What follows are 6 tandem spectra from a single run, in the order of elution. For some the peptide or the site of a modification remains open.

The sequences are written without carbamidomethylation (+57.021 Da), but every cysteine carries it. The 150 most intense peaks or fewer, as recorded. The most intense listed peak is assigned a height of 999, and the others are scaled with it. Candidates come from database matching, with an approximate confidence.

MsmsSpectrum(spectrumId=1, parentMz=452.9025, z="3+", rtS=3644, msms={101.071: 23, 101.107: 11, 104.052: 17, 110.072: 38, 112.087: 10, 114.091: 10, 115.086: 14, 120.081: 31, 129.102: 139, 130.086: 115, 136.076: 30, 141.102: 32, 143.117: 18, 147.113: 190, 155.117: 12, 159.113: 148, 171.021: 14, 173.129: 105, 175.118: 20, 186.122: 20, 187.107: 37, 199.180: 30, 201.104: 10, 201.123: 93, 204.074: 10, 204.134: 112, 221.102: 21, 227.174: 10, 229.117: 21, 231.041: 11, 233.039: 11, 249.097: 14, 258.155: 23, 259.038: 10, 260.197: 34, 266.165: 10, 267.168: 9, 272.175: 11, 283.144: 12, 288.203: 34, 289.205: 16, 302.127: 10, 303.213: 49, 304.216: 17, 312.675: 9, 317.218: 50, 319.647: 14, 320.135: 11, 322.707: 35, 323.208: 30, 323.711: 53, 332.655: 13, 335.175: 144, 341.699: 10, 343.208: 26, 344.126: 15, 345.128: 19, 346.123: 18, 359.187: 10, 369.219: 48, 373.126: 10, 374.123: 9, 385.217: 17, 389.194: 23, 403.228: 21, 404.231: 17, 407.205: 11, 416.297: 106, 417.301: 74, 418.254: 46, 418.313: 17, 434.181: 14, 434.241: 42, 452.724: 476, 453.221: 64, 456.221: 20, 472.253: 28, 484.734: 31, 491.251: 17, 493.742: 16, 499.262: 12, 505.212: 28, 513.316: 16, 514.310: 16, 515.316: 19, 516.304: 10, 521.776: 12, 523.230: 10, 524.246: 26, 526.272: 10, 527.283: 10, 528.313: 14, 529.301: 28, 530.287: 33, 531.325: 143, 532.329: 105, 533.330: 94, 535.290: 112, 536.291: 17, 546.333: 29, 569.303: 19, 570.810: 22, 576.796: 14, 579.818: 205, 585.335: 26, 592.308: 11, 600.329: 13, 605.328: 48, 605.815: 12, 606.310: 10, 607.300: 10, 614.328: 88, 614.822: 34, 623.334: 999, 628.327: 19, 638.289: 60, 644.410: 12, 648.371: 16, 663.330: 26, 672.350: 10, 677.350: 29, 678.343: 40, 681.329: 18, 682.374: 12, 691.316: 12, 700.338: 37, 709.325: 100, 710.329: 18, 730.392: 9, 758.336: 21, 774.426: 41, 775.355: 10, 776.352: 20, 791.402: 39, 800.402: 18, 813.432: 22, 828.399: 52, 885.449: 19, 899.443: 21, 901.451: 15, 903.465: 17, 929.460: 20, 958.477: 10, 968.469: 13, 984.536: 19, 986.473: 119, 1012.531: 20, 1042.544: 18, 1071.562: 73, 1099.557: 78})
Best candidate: [Formyl]-SVTHANALTVMGK (toss-up, 55%); or SVT[Formyl]HANALTVMGK (long shot, 20%); or S[Formyl]VTHANALTVMGK (long shot, 15%)
Peak assignments (top candidate):
  101.107 Imm-K
  104.052 Imm-M
  110.072 Imm-H
  129.102 y1-H2O
  130.086 y1-NH3
  147.113 y1
  186.122 y2-H2O
  187.107 a2
  204.134 y2
  319.647 b6++
  335.175 y3
  434.241 y4
  524.246 b5
  535.290 y5
  536.291 y5 13C
  638.289 b6
  648.371 y6
  681.329 a7
  691.316 b7-H2O
  709.325 b7
  710.329 b7 13C

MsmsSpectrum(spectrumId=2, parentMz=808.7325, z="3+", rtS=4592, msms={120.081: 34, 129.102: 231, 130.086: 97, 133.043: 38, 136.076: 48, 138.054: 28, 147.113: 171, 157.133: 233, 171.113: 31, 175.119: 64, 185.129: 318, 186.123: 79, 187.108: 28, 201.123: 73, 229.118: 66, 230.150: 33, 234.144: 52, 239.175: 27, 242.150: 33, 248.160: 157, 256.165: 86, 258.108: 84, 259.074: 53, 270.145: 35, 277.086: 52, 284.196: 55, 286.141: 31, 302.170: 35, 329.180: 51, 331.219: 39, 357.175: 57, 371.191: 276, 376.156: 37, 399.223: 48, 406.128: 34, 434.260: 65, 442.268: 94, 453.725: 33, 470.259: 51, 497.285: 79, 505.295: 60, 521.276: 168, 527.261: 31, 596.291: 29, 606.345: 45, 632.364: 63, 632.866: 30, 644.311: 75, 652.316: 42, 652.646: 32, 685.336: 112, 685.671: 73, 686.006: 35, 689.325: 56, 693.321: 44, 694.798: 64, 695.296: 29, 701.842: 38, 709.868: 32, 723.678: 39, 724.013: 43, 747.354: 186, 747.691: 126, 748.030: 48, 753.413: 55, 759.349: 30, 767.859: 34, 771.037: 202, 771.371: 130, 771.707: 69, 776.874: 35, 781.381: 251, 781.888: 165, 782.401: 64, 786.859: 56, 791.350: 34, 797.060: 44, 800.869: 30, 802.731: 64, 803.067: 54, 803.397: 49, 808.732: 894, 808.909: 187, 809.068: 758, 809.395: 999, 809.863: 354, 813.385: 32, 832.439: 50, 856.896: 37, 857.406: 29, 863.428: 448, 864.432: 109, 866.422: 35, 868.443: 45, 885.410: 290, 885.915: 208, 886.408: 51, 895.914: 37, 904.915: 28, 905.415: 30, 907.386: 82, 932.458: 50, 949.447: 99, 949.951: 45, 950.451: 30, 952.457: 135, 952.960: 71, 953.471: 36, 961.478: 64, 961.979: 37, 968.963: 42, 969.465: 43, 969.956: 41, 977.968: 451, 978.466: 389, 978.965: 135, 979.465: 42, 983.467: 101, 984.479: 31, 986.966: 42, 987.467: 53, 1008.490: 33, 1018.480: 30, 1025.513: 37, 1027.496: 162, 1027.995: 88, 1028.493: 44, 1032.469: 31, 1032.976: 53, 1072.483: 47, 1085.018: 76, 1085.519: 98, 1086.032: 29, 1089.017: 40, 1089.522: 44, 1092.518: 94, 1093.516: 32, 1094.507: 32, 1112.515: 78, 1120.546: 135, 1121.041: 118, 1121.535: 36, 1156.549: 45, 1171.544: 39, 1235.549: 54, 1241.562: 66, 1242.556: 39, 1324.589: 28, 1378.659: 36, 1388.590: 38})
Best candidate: LAADVGKGSSQREFN[Deamidated]GLGDCLTK (very likely, 95%)
Chemical formula: C101H166N30O37S
Explained intensity: 70%
Peak assignments:
  120.081 Imm-F
  129.102 y1-H2O
  130.086 y1-NH3
  133.043 Imm-C(cam)
  147.113 y1
  157.133 a2
  171.113 int GL
  185.129 b2
  186.123 int GK
  230.150 y2-H2O
  248.160 y2
  256.165 b3
  258.108 int AAD
  286.141 int ADV
  357.175 int AADV
  371.191 b4
  442.268 a5
  470.259 b5
  521.276 y4
  693.321 y6
  723.678 y20+++
  724.013 y20+++ 13C
  747.354 y21+++
  747.691 y21+++ 13C
  748.030 y21+++ 13C2
  771.037 y22+++
  771.371 y22+++ 13C
  771.707 y22+++ 13C2
  781.381 b15++
  781.888 b15++ 13C
  782.401 b9-NH3
  802.731 precursor-H2O+++
  803.067 precursor-H2O+++ 13C
  803.397 precursor-H2O+++ 13C2
  808.732 precursor+++
  809.068 precursor+++ 13C
  809.395 precursor+++ 13C2
  813.385 y14++
  856.896 y15++
  863.428 y8
  864.432 y8 13C
  868.443 b10-H2O
  885.410 y16++
  885.915 y16++ 13C
  886.408 y16++ 13C2
  949.447 y17++
  949.951 y17++ 13C
  950.451 y17++ 13C2
  952.457 b19++
  952.960 b19++ 13C
  968.963 y18-H2O++
  969.465 y18-H2O++ 13C
  977.968 y18++
  978.466 y18++ 13C
  978.965 y18++ 13C2
  979.465 y18++ 13C3
  1027.496 y19++
  1027.995 y19++ 13C
  1028.493 y19++ 13C2
  1032.469 b20++
  1032.976 b20++ 13C
  1085.018 y20++
  1085.519 y20++ 13C
  1089.017 b21++
  1089.522 b21++ 13C
  1120.546 y21++
  1121.041 y21++ 13C
  1121.535 y21++ 13C2

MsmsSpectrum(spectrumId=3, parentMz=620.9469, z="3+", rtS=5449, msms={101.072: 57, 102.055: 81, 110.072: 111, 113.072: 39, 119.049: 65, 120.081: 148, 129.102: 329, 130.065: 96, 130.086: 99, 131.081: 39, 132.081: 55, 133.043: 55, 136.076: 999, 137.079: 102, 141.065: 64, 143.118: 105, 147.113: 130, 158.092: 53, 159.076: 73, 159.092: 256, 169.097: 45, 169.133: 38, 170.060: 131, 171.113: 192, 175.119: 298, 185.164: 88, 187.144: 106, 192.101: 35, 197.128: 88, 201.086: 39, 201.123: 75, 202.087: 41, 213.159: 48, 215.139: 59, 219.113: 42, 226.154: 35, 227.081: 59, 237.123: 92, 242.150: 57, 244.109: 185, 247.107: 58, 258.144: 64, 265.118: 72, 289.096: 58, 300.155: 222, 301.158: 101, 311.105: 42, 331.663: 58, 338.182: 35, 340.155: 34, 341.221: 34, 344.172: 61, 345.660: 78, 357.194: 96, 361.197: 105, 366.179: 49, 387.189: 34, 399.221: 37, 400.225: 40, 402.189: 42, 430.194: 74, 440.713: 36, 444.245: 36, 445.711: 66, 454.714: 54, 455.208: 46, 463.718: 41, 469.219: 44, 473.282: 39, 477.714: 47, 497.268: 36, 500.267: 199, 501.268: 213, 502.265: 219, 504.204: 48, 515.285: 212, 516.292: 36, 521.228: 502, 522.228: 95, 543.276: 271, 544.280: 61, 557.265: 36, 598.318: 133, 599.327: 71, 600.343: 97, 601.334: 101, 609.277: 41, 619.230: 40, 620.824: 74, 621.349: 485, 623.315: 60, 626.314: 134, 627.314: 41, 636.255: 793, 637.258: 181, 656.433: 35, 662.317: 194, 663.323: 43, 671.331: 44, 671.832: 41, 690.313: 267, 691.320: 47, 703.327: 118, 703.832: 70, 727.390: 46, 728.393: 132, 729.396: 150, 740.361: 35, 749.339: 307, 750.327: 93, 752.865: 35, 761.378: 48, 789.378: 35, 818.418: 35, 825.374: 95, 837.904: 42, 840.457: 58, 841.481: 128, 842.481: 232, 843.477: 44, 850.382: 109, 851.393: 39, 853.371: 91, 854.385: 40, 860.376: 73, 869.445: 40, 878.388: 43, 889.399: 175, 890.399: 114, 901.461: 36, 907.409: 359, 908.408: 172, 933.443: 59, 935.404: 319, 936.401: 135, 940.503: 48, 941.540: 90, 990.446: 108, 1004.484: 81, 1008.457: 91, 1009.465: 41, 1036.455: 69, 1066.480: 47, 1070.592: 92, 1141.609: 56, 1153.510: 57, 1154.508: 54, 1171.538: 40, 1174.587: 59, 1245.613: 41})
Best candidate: KGT[Formyl]DIM[Oxidation]YTGTLDCWR (likely, 80%); or [Formyl]-KGTDIM[Oxidation]YTGTLDCWR (long shot, 5%)
Peak assignments (top candidate):
  131.081 int TG-CO
  133.043 Imm-C(cam)
  136.076 Imm-Y
  137.079 Imm-Y 13C
  141.065 int TG-H2O
  158.092 y1-NH3
  159.076 int TG
  159.092 Imm-W
  169.097 b2-NH3
  175.119 y1
  187.144 int TL-CO
  197.128 int TL-H2O
  215.139 int TL
  237.123 int YT-CO
  247.107 int YT-H2O
  265.118 int YT
  311.105 int M[Oxidation]Y
  344.172 y2-NH3
  345.660 b6++
  361.197 y2
  387.189 int GTLD
  430.194 b4
  477.714 b8++
  504.204 y3-NH3
  515.285 a5
  516.292 a5 13C
  521.228 y3
  522.228 y3 13C
  543.276 b5
  544.280 b5 13C
  619.230 y4-NH3
  626.314 b6-CH4SO
  627.314 b6-CH4SO 13C
  636.255 y4
  637.258 y4 13C
  662.317 a6
  663.323 a6 13C
  690.313 b6
  691.320 b6 13C
  749.339 y5
  789.378 b7-CH4SO
  825.374 a7
  850.382 y6
  851.393 y6 13C
  853.371 b7
  889.399 y7-H2O
  890.399 y7-H2O 13C
  907.409 y7
  908.408 y7 13C
  990.446 y8-H2O
  1008.457 y8
  1009.465 y8 13C
  1153.510 y9-H2O
  1154.508 y9-H2O 13C

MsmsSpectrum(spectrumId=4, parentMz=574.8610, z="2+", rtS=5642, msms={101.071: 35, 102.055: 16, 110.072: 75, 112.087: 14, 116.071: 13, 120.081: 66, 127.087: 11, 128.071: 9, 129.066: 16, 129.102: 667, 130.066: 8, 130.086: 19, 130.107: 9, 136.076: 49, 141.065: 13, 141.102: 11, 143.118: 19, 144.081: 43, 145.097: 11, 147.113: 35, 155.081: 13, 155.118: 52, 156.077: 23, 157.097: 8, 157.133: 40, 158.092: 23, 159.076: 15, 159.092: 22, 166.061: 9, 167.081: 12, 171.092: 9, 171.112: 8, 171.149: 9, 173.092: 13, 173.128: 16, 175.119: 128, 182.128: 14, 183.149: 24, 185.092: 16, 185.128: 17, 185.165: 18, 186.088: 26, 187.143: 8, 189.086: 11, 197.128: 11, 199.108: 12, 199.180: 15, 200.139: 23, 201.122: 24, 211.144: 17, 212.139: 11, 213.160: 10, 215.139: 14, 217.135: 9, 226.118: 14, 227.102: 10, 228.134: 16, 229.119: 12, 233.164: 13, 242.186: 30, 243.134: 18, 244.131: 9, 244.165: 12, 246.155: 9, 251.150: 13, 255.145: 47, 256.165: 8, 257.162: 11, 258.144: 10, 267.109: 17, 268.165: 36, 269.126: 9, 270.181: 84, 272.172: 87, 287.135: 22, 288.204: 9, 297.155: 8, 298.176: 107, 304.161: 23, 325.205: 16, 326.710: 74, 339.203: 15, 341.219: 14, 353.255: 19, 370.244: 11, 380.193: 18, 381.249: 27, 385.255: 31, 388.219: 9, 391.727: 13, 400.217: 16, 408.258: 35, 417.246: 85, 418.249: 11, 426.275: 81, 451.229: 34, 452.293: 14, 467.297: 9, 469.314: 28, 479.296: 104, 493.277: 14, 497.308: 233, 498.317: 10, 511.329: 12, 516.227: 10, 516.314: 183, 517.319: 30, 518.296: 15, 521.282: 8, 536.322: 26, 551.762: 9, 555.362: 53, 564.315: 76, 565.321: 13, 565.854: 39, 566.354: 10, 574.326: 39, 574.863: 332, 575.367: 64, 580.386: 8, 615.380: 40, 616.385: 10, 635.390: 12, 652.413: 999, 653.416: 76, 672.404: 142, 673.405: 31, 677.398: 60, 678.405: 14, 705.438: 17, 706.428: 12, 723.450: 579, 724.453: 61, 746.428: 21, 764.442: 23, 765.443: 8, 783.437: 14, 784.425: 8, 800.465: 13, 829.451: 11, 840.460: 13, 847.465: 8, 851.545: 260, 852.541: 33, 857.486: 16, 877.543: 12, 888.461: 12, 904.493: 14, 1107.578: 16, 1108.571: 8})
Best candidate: [Formyl]-VGLKAPGIIPR (very likely, 90%)
Chemical formula: C53H93N15O13
Explained intensity: 57%
Peak assignments:
  112.087 Imm-R-NH3
  127.087 int PG-CO
  128.071 b1
  143.118 int GL-CO
  155.081 int PG
  157.097 a2
  158.092 y1-NH3
  167.081 b2-H2O
  171.112 int GL
  175.119 y1
  183.149 int IP-CO
  185.092 b2
  200.139 int KA
  211.144 int IP
  226.118 int APG
  242.186 int LK
  255.145 y2-NH3
  268.165 int PGI
  270.181 a3
  272.172 y2
  298.176 b3
  326.710 y6++
  339.203 int APGI
  370.244 int GLKA
  381.249 int PGII
  385.255 y3
  408.258 b4-H2O
  426.275 b4
  469.314 a5
  479.296 b5-H2O
  497.308 b5
  511.329 y10++
  555.362 y5
  565.854 precursor-H2O++
  566.354 precursor-H2O++ 13C
  574.863 precursor++
  575.367 precursor++ 13C
  635.390 y6-NH3
  652.413 y6
  653.416 y6 13C
  706.428 y7-NH3
  723.450 y7
  724.453 y7 13C
  851.545 y8
  852.541 y8 13C
  877.543 b9

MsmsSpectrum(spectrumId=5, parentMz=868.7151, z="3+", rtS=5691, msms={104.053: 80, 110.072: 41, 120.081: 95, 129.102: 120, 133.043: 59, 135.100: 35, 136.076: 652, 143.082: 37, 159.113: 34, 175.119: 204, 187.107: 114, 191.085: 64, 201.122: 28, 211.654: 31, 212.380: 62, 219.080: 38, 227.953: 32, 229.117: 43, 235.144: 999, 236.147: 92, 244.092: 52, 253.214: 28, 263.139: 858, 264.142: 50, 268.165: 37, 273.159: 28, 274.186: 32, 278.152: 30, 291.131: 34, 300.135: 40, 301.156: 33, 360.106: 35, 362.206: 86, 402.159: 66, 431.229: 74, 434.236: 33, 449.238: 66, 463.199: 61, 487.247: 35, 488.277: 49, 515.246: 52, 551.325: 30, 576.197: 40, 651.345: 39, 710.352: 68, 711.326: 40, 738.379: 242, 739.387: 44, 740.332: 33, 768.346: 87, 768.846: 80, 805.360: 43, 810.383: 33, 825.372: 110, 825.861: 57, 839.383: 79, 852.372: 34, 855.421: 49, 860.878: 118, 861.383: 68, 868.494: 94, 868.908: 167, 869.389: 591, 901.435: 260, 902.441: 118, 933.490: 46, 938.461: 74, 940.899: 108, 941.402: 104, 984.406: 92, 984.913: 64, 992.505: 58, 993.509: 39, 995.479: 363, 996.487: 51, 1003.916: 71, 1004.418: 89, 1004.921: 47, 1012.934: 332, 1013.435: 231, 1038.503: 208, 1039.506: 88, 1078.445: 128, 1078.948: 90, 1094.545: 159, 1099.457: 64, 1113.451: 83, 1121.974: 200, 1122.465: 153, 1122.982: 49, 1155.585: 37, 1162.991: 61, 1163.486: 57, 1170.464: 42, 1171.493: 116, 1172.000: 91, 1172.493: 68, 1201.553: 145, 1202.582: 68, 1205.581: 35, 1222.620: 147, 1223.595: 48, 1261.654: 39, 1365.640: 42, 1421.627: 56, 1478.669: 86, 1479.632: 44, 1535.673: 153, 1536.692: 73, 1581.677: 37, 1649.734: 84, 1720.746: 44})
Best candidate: YVVSMGSCANGGGYYHYSYS[Formyl]VVR (very likely, 85%)
Chemical formula: C115H162N30O36S2
Explained intensity: 66%
Peak assignments:
  104.053 Imm-M
  110.072 Imm-H
  133.043 Imm-C(cam)
  136.076 Imm-Y
  159.113 int VS-CO
  175.119 y1
  187.107 int VS
  191.085 int SM-CO
  219.080 int SM
  235.144 a2
  236.147 a2 13C
  263.139 b2
  264.142 b2 13C
  274.186 y2
  362.206 b3
  431.229 b4-H2O
  449.238 b4
  488.277 y4
  651.345 y5
  711.326 y11++
  738.379 y6
  739.387 y6 13C
  768.346 y13++
  768.846 y13++ 13C
  825.372 y14++
  852.372 y15-NH3++
  860.878 y15++
  861.383 y15++ 13C
  901.435 y7
  902.441 y7 13C
  940.899 y16++
  941.402 y16++ 13C
  984.406 y17++
  984.913 y17++ 13C
  1003.916 y18-H2O++
  1004.418 y18-H2O++ 13C
  1004.921 y18-H2O++ 13C2
  1012.934 y18++
  1013.435 y18++ 13C
  1038.503 y8
  1039.506 y8 13C
  1078.445 y19++
  1078.948 y19++ 13C
  1113.451 y20-NH3++
  1121.974 y20++
  1162.991 y21-NH3++
  1163.486 y21-NH3++ 13C
  1171.493 y21++
  1172.000 y21++ 13C
  1172.493 y21++ 13C2
  1201.553 y9
  1421.627 y11
  1478.669 y12
  1535.673 y13
  1649.734 y14
  1720.746 y15

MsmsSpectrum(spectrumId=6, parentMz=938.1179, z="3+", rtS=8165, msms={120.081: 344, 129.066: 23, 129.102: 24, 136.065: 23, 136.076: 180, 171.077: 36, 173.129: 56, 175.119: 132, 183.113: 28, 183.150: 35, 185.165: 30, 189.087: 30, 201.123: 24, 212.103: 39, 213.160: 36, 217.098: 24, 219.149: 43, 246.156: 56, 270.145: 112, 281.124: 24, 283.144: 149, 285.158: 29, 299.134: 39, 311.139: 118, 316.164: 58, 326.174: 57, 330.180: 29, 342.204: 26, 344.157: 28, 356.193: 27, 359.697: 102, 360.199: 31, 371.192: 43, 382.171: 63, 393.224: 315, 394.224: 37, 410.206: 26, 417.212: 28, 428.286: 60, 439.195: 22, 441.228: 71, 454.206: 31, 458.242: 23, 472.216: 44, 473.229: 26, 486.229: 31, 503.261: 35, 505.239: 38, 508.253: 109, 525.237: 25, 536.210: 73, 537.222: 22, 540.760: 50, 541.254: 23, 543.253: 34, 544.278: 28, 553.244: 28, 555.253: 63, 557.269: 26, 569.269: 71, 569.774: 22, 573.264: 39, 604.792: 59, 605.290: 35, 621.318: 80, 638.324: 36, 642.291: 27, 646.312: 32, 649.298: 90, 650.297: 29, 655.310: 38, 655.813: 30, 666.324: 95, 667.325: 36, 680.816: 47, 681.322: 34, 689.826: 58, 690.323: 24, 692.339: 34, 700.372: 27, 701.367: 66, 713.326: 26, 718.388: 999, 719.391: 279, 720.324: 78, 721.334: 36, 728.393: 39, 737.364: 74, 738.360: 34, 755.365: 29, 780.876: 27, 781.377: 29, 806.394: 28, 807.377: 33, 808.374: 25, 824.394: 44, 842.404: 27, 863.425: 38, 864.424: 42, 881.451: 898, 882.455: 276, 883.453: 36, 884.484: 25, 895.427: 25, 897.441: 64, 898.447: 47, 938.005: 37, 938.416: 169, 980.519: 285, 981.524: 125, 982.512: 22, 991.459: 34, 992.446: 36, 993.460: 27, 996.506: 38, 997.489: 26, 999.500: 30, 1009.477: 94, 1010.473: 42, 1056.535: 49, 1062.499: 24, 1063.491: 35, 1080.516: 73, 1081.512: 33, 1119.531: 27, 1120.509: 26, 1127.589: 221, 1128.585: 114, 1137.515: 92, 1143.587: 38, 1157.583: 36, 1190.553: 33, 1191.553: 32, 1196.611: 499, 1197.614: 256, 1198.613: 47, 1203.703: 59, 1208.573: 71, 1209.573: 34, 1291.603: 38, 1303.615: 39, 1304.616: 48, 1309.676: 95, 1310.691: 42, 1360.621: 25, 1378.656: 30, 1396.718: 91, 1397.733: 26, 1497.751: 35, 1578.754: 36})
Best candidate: no peptide assigned

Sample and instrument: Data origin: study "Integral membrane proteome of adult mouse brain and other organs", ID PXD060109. This sample is of Mus musculus origin. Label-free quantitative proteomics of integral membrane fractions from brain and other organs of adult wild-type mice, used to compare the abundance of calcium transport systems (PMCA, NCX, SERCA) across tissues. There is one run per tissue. Experimental condition: genotype: wild type; material: heart; extract: integral membrane fraction (carbonate-extracted); time: adult. Cleaved with trypsin.